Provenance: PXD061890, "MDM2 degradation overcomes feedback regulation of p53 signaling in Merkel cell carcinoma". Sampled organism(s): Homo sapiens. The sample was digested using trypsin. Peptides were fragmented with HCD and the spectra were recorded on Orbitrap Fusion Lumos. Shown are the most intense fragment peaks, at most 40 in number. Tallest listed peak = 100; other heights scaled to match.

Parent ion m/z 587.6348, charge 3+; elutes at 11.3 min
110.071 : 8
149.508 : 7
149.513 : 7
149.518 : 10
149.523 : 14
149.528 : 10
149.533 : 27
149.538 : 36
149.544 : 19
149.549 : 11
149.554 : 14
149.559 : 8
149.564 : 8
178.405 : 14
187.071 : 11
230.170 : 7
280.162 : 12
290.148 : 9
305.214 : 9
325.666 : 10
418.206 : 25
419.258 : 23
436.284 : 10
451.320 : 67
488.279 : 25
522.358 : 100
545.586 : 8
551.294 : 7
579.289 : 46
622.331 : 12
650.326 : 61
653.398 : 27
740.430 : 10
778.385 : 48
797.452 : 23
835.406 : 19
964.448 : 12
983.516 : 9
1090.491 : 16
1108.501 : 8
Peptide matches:
1. [+304.2071]-NC[+57.0215]AQGEGSMAK[+304.2071] - 0.99
Modified residues: a TMTpro tag on the N-terminus, carbamidomethylation on C2 and a TMTpro tag on K11; Chemical formula: C59[13C]14H123N17[15N]4O24S2; Theoretical neutral mass: 1759.8842 Da; Share of listed intensity explained: 63%; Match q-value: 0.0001; Source protein: (E3-independent) E2 ubiquitin-conjugating enzyme (UBE2O, Q9C0C9); Location: 374-384; Residues whose order the peaks leave open: none
Fragment matches:
y2 522.358
y1 451.320
b3 650.326
b4 778.385
b2 579.289
y3 653.398
y5 797.452
b1 419.258
b5 835.406
b8-18 1090.491
b6 964.448
a3 622.331
internal-GE 187.071
y4 740.430
whole tag 305.214
y7 983.516
b8 1108.501
a2 551.294